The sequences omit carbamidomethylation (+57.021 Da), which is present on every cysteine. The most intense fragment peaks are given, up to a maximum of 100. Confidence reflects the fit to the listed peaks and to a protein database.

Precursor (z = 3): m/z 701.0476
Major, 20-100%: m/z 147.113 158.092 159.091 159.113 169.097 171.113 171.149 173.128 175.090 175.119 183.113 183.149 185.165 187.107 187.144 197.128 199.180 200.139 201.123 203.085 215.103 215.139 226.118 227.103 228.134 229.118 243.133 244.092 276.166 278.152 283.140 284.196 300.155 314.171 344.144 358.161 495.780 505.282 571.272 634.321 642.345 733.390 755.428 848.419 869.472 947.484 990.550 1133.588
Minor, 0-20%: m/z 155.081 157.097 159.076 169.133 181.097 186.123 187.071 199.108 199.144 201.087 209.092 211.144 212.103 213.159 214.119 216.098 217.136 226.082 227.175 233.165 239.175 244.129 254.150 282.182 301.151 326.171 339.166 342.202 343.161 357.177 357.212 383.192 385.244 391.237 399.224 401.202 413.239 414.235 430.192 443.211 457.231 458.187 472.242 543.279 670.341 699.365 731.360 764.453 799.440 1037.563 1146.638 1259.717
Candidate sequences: {"VAKDDILGGVSVVDVENLMK": "50%", "VAKDDLLGGVSVVDVENLMK": "50%"}
Mass alone cannot separate the I and L versions.
Measured neutral mass: 2100.121 Da
Explained peaks for the leading candidate:
- y1+ +K, 147.113
- y2+ +M, 278.152
- y3+ +L, 391.237
- y4+ +N, 505.282
- y5+ +E, 634.321
- y6+ +V, 733.390
- y7+ +D, 848.419
- y8+ +V, 947.484
- y10+ +SV, 1133.588
- b2+ +VA, 171.113
- b4+ +KD, 414.235
- b6+ +DI, 642.345
- b7+ +L, 755.428
- b9+ +GG, 869.472
- b3-NH3+, 282.182
- b4-NH3++, 199.108
- b11-H2O+, 1037.563
- internal-GGV, 214.119
- internal-GVS-H2O, 226.118
- internal-LGG, 228.134
- internal-GVS, 244.129
- internal-ILG, 284.196
- internal-GGVS, 301.151
- internal-VVD, 314.171
- internal-ENL-H2O, 339.166
- internal-DIL, 342.202
- internal-VEN, 343.161
- internal-DDI, 344.144
- internal-ENL, 357.177
- internal-VSVV, 385.244
- internal-DILG, 399.224
- internal-SVVD, 401.202
- internal-VVDV, 413.239
- internal-AKDD, 430.192
- internal-VDVE, 443.211
- internal-DDIL, 457.231
- internal-DVEN, 458.187
- internal-KDDI, 472.242

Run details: The proteins had been digested by trypsin. The measurements used Q Exactive as the mass spectrometer and HCD for fragmentation.